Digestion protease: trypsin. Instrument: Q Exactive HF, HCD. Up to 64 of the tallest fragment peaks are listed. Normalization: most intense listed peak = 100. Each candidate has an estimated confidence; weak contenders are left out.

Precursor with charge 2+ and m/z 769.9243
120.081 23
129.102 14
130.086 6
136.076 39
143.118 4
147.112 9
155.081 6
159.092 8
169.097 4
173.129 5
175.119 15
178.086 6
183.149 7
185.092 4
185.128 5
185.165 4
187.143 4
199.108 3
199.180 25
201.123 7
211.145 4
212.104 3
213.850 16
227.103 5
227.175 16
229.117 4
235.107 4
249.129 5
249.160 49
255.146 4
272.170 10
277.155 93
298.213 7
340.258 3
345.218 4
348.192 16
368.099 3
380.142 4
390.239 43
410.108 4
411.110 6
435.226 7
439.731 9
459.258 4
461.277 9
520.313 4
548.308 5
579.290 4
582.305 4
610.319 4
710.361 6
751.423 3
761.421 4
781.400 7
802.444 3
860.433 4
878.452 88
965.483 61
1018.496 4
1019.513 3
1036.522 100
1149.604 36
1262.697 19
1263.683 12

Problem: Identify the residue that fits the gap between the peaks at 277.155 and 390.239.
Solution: Here the gap is 113.084, a match for leucine or isoleucine (L/I) with its residue mass of 113.084.

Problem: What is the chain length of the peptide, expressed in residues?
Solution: 14 residues.

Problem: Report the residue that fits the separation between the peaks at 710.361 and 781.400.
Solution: Gap 71.039: alanine (A), residue mass 71.037.

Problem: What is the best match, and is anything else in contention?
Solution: YLLIASPAGAYFPR
Posterior probability: 0.99

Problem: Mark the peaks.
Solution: 1036.522 -> y10, 277.155 -> b2, 878.452 -> y8, 965.483 -> y9, 249.160 -> a2, 390.239 -> b3, 136.076 -> imm Y, 1149.604 -> y11, 199.180 -> internal-LL-CO, 120.081 -> imm F, 1262.697 -> y12, 227.175 -> internal-LL, 175.119 -> y1, 272.170 -> y2, 439.731 -> y8²⁺, 781.400 -> y7, 298.213 -> internal-LIA, 710.361 -> y6, 185.128 -> internal-IA, 185.092 -> internal-SP, 255.146 -> y2-NH3, 582.305 -> y4, 169.097 -> internal-PA, 235.107 -> internal-AY, 340.258 -> internal-LLI

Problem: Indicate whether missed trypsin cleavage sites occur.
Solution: No, none.

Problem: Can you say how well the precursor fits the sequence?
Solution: +3.1 ppm, based on a calculated m/z of 769.9219.

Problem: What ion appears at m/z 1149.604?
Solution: Peak m/z 1149.604 -> y11: the last 11 residues (IASPAGAYFPR), charge 1+.

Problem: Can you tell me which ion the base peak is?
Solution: The signal at m/z 1036.522 is annotated y10: the last 10 residues (ASPAGAYFPR), charge 1+.